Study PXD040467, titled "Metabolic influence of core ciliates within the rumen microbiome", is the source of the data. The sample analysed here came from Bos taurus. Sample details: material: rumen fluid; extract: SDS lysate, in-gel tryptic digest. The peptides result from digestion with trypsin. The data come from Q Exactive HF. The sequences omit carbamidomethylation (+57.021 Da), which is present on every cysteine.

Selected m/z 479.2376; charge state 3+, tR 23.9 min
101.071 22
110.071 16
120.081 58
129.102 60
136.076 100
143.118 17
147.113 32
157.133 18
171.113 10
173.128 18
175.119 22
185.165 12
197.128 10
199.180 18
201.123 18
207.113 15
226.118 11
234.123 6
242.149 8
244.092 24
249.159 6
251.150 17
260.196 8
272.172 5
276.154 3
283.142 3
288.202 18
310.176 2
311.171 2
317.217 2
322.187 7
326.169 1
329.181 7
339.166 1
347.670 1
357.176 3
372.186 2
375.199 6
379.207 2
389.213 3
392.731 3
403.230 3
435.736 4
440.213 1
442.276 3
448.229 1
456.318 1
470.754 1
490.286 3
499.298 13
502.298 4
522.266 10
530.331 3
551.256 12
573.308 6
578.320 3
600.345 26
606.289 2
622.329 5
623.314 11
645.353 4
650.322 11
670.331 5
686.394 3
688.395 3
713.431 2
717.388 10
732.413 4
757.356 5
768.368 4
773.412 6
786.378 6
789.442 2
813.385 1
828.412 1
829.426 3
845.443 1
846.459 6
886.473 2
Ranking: {"LHAGN(+0.98)GVYTFNNK": "95%"}
PTMs: deamidation on N5
Bonds covered: 9 of 12
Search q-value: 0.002
Observed mass: 1434.691 Da
Order taken from the database: L1-H2, N5-G6
Fragment ions: 110.071 is Imm-H, 120.081 is Imm-F, 129.102 is y1-H2O, 136.076 is Imm-Y, 147.113 is y1, 244.092 is internal AGN(+0.98), 251.150 is b2, 322.187 is b3, 375.199 is y3, 379.207 is b4, 522.266 is y4, 551.256 is b6, 606.289 is y5-NH3, 622.329 is a7, 623.314 is y5, 650.322 is b7, 768.368 is y6-H2O, 786.378 is y6, 813.385 is b8